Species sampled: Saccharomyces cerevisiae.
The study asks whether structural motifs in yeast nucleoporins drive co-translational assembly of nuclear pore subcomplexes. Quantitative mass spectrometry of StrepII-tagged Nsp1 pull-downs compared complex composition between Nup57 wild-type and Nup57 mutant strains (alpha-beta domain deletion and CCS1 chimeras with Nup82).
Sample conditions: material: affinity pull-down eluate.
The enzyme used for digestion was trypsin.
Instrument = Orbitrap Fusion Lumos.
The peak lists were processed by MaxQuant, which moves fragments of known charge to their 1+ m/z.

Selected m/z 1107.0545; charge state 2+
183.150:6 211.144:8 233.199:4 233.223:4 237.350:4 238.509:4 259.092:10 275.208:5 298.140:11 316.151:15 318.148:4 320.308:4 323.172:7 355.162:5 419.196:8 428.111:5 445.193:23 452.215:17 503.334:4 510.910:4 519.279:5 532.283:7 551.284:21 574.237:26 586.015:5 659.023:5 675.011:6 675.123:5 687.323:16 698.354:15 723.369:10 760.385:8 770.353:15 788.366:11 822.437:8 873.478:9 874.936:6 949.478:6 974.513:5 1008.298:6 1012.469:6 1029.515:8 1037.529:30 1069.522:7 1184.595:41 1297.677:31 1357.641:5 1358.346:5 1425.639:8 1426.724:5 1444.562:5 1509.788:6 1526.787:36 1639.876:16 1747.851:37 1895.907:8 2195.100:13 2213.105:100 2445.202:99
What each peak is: {"y2": 275.21, "y4": 519.28, "y6": 723.37, "y7": 822.44, "y9": 1037.53, "y10": 1184.60, "y11": 1297.68, "y13": 1526.79, "y14": 1639.88, "y16(2+)": 949.48, "b3": 316.15, "b4": 445.19, "b5": 574.24, "b6": 687.32, "b7": 788.37, "b9": 1029.52, "b3-H2O": 298.14, "b7-H2O": 770.35, "parent": 2213.11}
Candidate peptides:
* (ac)-SSVEELTQLFSQVGFEDKK (confidence 0.99)
Monoisotopic mass: 2212.0899 Da | Backbone bonds with an ion: 12 of 18 | Protein: Glutamine--tRNA ligase (GLN4, P13188) | Organism: Saccharomyces cerevisiae | Stretches of unproven order: S1-V3, S11-Q12, G14-F15, E16-D17